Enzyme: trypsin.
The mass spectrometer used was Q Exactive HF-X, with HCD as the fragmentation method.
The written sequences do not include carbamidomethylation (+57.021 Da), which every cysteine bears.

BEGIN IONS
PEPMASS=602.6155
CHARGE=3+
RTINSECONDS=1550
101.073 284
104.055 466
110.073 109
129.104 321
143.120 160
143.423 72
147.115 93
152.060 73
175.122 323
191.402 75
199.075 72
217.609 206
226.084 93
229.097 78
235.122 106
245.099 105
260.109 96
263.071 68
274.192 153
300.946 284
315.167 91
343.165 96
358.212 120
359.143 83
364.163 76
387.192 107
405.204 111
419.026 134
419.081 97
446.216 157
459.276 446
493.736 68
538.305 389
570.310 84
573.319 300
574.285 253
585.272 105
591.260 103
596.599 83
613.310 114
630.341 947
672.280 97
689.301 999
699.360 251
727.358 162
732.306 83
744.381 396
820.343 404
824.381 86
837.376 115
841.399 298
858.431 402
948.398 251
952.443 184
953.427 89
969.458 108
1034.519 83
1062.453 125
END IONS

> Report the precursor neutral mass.
1804.825 Da = 3 × (m/z − 1.00728).

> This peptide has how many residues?
Length: 16 residues.

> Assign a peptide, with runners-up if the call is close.
KGEMQDMQNNGNGQVR
Confidence in the match: 99%

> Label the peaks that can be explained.
y1 175.122
y2 274.192
y4 459.276
y5 573.319
y6 630.341
y7 744.381
y8 858.431
b3 315.167
b4 446.216
b6 689.301
b7 820.343
b8 948.398
b9 1062.453
y6-NH3 613.310
y7-NH3 727.358
y8-NH3 841.399
y9-NH3 969.458
b6-NH3 672.280
internal-NN 229.097
internal-MQ 260.109
Imm-Q 101.073
Imm-M 104.055

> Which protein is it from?
Large ribosomal subunit assembly factor BipA (typA, A0A2R8A0V0, Carnobacterium divergens), residues 427 to 442; it is shared, with other genes numbering 1.

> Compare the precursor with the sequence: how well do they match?
By calculation the m/z is 602.6054, which means an error of +16.7 ppm.